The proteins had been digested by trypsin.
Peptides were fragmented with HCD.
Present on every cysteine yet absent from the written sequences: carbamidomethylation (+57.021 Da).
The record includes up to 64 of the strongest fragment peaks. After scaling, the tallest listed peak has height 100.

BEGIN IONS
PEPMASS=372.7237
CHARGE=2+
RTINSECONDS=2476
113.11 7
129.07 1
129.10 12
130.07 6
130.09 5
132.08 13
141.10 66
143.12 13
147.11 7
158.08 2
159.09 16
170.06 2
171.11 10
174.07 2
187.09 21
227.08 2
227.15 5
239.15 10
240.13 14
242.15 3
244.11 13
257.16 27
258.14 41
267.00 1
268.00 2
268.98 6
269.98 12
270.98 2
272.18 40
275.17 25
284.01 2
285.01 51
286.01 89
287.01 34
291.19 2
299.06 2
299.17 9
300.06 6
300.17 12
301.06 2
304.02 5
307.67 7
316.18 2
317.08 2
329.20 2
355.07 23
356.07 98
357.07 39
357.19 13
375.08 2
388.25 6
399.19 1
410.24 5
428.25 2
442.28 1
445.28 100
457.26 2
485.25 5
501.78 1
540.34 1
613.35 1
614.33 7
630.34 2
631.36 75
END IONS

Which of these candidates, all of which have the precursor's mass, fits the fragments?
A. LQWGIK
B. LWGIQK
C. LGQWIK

Selected: B, LWGIQK. In terms of matched b and y ions, the counts are 5 for A, 8 for B and 6 for C.

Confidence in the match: high, 98%
Identified fragments:
- 129.10: y1-H2O+
- 130.09: y1-NH3+
- 147.11: y1+
- 159.09: imm W
- 257.16: y2-H2O+
- 258.14: y2-NH3+
- 272.18: a2+
- 275.17: y2+
- 299.17: internal GIQ
- 300.17: b2+
- 307.67: y5-NH3++
- 316.18: y5++
- 329.20: a3+
- 357.19: b3+
- 388.25: y3+
- 428.25: y4-NH3+
- 445.28: y4+
- 485.25: internal WGIQ
- 614.33: y5-NH3+
- 631.36: y5+